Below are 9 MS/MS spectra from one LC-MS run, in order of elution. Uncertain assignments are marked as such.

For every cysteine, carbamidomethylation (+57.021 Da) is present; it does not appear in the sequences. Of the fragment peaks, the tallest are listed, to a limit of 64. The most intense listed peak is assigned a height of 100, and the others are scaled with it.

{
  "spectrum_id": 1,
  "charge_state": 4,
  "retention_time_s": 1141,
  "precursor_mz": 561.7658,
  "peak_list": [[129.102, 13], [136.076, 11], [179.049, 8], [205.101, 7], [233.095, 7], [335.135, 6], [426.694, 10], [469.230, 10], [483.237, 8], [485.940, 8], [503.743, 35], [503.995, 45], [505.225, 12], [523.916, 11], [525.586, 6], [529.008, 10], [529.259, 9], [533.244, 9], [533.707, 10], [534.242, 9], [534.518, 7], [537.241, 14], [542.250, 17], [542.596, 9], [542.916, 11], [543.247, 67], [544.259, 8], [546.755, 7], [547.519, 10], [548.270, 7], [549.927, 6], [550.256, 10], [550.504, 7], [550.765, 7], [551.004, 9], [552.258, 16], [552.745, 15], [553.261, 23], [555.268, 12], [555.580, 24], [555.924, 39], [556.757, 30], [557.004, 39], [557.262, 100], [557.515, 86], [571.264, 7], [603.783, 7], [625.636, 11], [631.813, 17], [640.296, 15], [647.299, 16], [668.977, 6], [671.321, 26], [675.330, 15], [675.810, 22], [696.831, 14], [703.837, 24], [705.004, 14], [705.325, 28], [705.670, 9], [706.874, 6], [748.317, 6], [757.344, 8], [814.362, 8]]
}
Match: MTHMITHIGEKTSEDNQSGK
Probability correct: 0.90
Next best: none close
Calculated monoisotopic mass: 2243.0311 Da
Order not shown by the fragments: M4-I5, T6-H7, G9-D15, N16-K20
Assignments: 557.262 prec-H2O++++ | 557.515 prec-NH3++++ | 503.995 y18++++ iso1 | 503.743 y18++++ | 671.321 y18+++ | 640.296 y12++ | 696.831 y13++ | 705.004 y19+++ | 129.102 y1-H2O | 625.636 y17+++ | 529.008 y19++++ | 426.694 b7++ | 529.259 y19++++ iso1 | 544.259 y15+++ | 483.237 b8++ | 233.095 b2 | 205.101 a2 | 571.264 b15+++

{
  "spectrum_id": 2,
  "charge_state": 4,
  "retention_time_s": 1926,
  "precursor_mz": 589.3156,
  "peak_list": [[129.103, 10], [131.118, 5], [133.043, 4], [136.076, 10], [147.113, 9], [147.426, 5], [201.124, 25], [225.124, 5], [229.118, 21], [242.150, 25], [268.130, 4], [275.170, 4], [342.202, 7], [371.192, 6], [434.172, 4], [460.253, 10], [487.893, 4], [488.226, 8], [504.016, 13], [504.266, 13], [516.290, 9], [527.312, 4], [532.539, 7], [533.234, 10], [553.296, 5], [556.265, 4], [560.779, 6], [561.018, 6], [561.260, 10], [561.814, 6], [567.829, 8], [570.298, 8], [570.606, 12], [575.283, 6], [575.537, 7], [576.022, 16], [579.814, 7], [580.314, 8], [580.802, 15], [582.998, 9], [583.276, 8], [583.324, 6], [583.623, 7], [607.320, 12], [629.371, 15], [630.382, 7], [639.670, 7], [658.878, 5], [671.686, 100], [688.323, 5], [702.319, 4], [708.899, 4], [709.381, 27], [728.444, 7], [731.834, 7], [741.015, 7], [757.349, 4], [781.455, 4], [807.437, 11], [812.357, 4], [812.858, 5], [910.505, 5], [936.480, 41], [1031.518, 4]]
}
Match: DLLPPRTPPYQVHISHQEAR
Probability correct: 0.60
Next best: other (0.40)
Assignments: 671.686 y17+++ | 709.381 y18+++ | 201.124 a2 | 229.118 b2 | 504.016 y17++++ | 504.266 y17++++ iso1 | 136.076 immonium Y | 342.202 b3

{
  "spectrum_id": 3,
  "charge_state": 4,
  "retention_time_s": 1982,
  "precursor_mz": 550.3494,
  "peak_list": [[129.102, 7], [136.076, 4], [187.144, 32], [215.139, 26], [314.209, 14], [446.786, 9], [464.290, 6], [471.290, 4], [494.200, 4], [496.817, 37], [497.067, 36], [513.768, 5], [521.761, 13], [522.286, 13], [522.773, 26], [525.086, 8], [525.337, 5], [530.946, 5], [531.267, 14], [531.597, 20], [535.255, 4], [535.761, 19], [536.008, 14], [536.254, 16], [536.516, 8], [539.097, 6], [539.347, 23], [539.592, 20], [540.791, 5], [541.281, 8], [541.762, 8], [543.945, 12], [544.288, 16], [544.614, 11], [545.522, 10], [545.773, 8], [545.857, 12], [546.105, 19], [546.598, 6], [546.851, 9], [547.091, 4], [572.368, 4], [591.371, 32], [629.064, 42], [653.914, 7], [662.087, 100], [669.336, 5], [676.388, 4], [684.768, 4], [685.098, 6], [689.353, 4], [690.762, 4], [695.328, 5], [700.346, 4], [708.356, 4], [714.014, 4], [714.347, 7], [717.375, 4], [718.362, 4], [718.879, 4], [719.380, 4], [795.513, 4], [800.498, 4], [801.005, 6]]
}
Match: TLVLGKRPVLQTPPVKPNLK
Probability correct: 0.90
Next best: none close
Calculated monoisotopic mass: 2197.3674 Da
Order not shown by the fragments: K6-T12, P14-V15, P17-L19
Assignments: 662.087 y18+++ | 629.064 y17+++ | 496.817 y18++++ | 497.067 y18++++ iso1 | 591.371 y16+++ | 187.144 a2 | 215.139 b2 | 314.209 b3 | 446.786 y8++ | 525.086 y19++++ | 129.102 y1-H2O | 653.914 b12++ | 801.005 b15++ iso1 | 685.098 b19+++ iso1 | 525.337 y19++++ iso1 | 684.768 b19+++ | 795.513 y7 | 471.290 y4 | 572.368 y15+++ | 800.498 b15++

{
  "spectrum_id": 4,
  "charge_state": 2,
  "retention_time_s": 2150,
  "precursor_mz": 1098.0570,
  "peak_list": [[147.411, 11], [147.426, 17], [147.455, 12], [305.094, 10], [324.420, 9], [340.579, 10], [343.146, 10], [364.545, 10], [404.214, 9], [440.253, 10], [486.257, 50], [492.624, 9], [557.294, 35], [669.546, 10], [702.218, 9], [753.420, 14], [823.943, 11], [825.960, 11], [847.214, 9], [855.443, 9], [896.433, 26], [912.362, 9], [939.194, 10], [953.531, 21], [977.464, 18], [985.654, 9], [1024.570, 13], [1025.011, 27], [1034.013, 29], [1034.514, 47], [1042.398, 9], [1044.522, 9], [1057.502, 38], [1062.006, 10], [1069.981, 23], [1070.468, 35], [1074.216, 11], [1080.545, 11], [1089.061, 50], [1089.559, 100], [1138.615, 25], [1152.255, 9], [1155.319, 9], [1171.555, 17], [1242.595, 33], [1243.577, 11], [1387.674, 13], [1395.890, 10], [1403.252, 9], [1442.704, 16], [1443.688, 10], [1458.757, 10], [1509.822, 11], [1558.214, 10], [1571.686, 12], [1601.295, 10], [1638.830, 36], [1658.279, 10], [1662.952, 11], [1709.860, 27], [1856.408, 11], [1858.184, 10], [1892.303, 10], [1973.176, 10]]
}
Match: KLEDAPVSIANPFTNGHQEK
Probability correct: 0.99
Next best: none close
Calculated monoisotopic mass: 2194.1018 Da
Order not shown by the fragments: E3-D4, P6-V7, S8-I9, P12-H17, Q18-E19
Assignments: 1089.559 prec-NH3++ | 1089.061 prec-H2O++ | 486.257 b4 | 1034.514 y19++ iso1 | 1057.502 y9 | 1638.830 y15 | 557.294 b5 | 1242.595 y11 | 1034.013 y19++ | 1025.011 b19++ | 1709.860 y16 | 1138.615 b11 | 953.531 b9 | 977.464 y18++ | 1171.555 y10 | 1442.704 y13 | 753.420 b7 | 1024.570 b10 | 404.214 y3 | 855.443 y16++

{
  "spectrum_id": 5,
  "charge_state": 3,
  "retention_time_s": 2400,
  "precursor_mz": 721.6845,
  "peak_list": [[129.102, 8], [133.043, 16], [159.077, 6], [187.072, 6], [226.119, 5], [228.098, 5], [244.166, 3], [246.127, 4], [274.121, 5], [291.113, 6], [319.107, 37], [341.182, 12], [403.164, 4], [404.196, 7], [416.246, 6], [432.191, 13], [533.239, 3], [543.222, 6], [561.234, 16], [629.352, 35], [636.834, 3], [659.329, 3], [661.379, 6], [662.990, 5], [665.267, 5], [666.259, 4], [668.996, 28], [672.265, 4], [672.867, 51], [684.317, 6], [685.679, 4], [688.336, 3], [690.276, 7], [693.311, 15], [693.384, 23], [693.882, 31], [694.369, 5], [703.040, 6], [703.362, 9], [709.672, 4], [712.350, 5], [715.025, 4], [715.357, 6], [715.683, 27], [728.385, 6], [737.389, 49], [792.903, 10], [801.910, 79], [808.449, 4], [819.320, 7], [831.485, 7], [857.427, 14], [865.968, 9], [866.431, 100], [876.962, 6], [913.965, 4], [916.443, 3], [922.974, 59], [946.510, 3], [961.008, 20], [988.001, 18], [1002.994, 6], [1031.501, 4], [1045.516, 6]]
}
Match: TGCLEEESPLTDGLGPKFGR
Probability correct: 0.99
Next best: none close
Calculated monoisotopic mass: 2162.0314 Da
Order not shown by the fragments: P9-T11, G13-L14, G15-R20
Assignments: 866.431 y16++ | 801.910 y15++ | 922.974 y17++ | 672.867 y13++ | 737.389 y14++ | 319.107 b3 | 629.352 y12++ | 668.996 y18+++ | 715.683 prec-H2O+++ | 561.234 b5 | 133.043 immonium C(cam) | 857.427 y16-H2O++ | 432.191 b4 | 792.903 y15-H2O++ | 831.485 y8 | 690.276 b6 | 819.320 b7 | 404.196 a4 | 543.222 b5-H2O | 159.077 b2 | 728.385 y14-H2O++ | 1002.994 y18++ | 291.113 a3 | 661.379 y6 | 416.246 y8++ | 274.121 internal-CL | 403.164 internal-CLE | 246.127 internal-CL-CO | 1031.501 y19++ | 913.965 y17-H2O++ | 672.265 b6-H2O | 533.239 a5 | 946.510 y9

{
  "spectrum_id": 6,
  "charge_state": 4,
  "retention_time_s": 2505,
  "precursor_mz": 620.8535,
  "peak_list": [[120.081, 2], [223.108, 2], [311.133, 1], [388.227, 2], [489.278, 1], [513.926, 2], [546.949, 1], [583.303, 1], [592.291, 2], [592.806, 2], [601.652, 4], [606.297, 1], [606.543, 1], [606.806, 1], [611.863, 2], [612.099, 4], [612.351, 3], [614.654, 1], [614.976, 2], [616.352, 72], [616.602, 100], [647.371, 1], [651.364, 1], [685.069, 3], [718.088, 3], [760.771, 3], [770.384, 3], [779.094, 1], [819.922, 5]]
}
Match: EAQVLQRQILHLEQLHHFLK
Probability correct: 0.90
Next best: none close
Calculated monoisotopic mass: 2479.3812 Da
Order not shown by the fragments: E1-A2, Q6-L10, H11-K20
Assignments: 616.602 prec-NH3++++ | 616.352 prec-H2O++++ | 685.069 y16+++ | 760.771 y18+++ | 718.088 y17+++ | 120.081 immonium F | 651.364 y10++ | 647.371 y15+++ | 311.133 b3-H2O

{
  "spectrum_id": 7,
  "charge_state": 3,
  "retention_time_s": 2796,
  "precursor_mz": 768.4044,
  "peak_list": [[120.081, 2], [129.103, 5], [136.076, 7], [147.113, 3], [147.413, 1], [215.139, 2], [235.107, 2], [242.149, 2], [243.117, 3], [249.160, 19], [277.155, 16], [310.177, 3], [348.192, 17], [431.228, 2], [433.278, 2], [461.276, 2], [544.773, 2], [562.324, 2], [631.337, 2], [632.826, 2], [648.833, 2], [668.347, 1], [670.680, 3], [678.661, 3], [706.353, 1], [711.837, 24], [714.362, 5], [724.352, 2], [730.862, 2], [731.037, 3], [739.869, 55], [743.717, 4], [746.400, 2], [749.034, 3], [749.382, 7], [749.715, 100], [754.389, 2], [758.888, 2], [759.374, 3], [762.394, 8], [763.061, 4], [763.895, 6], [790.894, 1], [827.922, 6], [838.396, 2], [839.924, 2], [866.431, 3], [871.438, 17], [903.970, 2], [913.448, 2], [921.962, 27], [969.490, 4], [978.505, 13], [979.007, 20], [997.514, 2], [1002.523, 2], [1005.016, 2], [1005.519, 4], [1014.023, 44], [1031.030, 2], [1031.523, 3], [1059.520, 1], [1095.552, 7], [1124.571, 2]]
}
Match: LYALTSQVINGEMQFYARAK
Probability correct: 0.90
Next best: none close
Calculated monoisotopic mass: 2302.1780 Da
Order not shown by the fragments: I9-A19
Assignments: 1014.023 y18++ | 921.962 y16++ | 979.007 y17++ iso1 | 249.160 a2 | 871.438 y15++ | 348.192 b3 | 277.155 b2 | 978.505 y17++ | 762.394 prec-H2O+++ | 136.076 immonium Y | 1095.552 y19++ | 763.895 y13++ | 827.922 y14++ | 714.362 y12++ | 129.103 y1-H2O | 1005.519 y18-H2O++ iso1 | 969.490 y17-H2O++ | 147.113 y1 | 913.448 y16-NH3++ | 461.276 b4 | 433.278 a4 | 235.107 internal-YA | 1005.016 y18-H2O++ | 562.324 b5 | 120.081 immonium F | 215.139 internal-LT

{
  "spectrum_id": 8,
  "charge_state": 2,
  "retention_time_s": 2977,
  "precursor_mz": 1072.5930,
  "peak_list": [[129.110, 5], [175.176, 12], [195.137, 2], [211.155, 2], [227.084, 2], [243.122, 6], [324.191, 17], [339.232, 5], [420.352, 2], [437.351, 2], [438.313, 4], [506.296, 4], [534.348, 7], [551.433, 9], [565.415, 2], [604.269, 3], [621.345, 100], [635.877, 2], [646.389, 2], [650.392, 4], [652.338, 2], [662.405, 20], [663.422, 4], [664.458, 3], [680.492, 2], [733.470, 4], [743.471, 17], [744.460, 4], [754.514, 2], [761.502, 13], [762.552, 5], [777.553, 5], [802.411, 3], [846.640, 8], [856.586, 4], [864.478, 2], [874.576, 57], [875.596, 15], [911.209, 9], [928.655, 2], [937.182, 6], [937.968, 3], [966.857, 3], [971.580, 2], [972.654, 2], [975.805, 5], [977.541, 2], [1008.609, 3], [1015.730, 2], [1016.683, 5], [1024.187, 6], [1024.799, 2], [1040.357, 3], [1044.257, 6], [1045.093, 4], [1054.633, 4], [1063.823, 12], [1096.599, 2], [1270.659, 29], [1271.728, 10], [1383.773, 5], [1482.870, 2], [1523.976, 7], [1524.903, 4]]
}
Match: PPEPIKVIPPVLGADPFSDR
Probability correct: 0.60
Next best: other (0.40)
Assignments: 1270.659 y12 | 604.269 y5-NH3 | 971.580 b9

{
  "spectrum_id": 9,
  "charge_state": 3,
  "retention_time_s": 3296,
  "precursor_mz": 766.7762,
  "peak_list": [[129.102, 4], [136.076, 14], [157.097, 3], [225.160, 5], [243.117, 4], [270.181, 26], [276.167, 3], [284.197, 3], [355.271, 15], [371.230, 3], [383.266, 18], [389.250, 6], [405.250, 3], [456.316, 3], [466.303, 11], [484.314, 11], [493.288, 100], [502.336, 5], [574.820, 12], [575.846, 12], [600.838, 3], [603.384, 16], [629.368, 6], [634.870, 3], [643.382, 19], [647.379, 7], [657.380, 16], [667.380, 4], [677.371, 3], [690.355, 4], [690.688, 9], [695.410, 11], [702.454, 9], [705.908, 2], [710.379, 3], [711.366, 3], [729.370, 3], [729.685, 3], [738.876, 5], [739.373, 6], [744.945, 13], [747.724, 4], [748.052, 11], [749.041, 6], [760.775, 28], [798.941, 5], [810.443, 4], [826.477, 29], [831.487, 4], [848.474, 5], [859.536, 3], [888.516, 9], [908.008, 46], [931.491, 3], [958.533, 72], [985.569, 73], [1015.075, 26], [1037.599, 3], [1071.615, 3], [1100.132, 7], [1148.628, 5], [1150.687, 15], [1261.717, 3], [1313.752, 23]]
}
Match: VGLLTYYVKLYPGEVTLLTR
Probability correct: 0.99
Next best: none close
Calculated monoisotopic mass: 2297.3035 Da
Order not shown by the fragments: T19-R20
Assignments: 493.288 y9++ | 985.569 y9 | 958.533 y16++ | 908.008 y15++ | 826.477 y14++ | 760.775 prec-H2O+++ | 1015.075 y17++ | 270.181 b3 | 1313.752 b11 | 383.266 b4 | 657.380 b11++ | 603.384 y5 | 1150.687 b10 | 355.271 a4 | 136.076 immonium Y | 744.945 y13++ | 574.820 y10++ | 575.846 b10++ | 466.303 b5-H2O | 695.410 y12++ | 484.314 b5 | 702.454 y6 | 888.516 y8 | 647.379 b6 | 1100.132 y19++ | 629.368 b6-H2O | 389.250 y3 | 502.336 y4 | 798.941 b14++ | 1148.628 y10 | 848.474 b15++ | 810.443 b7 | 129.102 a2 | 831.487 y7 | 276.167 y2 | 284.197 internal-GLL | 405.250 internal-KLY | 1071.615 y18++ | 456.316 a5 | 1037.599 b9 | 157.097 b2 | 1261.717 y11 | 705.908 b12++

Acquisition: Conditions of this sample: run type: standard. Fragmentation | HCD. These are synthetic peptides, not a digest.